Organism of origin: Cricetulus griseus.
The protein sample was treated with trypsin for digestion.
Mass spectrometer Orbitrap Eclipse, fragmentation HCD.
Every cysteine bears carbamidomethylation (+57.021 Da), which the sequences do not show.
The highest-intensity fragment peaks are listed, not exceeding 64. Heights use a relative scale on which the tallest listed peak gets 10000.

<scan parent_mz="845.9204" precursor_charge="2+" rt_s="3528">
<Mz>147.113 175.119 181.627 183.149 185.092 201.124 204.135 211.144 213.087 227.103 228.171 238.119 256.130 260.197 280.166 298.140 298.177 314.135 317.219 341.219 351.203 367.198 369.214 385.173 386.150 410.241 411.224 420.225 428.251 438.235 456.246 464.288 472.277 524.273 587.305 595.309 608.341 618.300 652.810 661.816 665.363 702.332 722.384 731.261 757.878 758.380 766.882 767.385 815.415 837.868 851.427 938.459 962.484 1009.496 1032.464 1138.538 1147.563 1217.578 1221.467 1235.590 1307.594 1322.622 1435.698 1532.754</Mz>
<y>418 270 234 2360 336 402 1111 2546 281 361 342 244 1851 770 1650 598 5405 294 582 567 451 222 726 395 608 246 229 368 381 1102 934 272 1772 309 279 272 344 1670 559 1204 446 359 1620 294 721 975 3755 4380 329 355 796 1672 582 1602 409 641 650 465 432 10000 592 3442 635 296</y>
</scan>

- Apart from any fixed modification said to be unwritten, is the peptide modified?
  No, none.

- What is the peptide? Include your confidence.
  - SAPLSPEASEGGGSFLGK (confidence 99%)

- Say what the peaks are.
  147.113 -> y1; 183.149 -> PL-CO internal; 185.092 -> SP internal; 201.124 -> LS internal; 204.135 -> y2; 211.144 -> PL internal; 227.103 -> PE internal; 238.119 -> b3-H2O; 256.130 -> b3; 280.166 -> PLS-H2O internal; 298.140 -> PEA internal; 298.177 -> PLS internal; 314.135 -> SPE internal; 317.219 -> y3; 341.219 -> a4; 351.203 -> b4-H2O; 369.214 -> b4; 385.173 -> SPEA internal; 428.251 -> a5; 438.235 -> b5-H2O; 456.246 -> b5; 464.288 -> y4; 524.273 -> PLSPE internal; 595.309 -> PLSPEA internal; 608.341 -> y6; 618.300 -> y13^2; 652.810 -> y14-H2O^2; 661.816 -> y14^2; 665.363 -> y7; 722.384 -> y8; 757.878 -> y16-H2O^2; 758.380 -> y16-H2O^2 M+1; 766.882 -> y16^2; 767.385 -> y16^2 M+1; 851.427 -> y9; 938.459 -> y10; 1009.496 -> y11; 1138.538 -> y12; 1217.578 -> y13-H2O; 1235.590 -> y13; 1322.622 -> y14; 1435.698 -> y15; 1532.754 -> y16
Another precursor seems to contribute: CPQCGQFLDDPDLK [z=2] - 260.197 -> y2; 386.150 -> b3; 472.277 -> y4; 587.305 -> y5; 702.332 -> y6; 731.261 -> b6; 815.415 -> y7; 962.484 -> y8; 1147.563 -> y10; 1221.467 -> b10; 1307.594 -> y11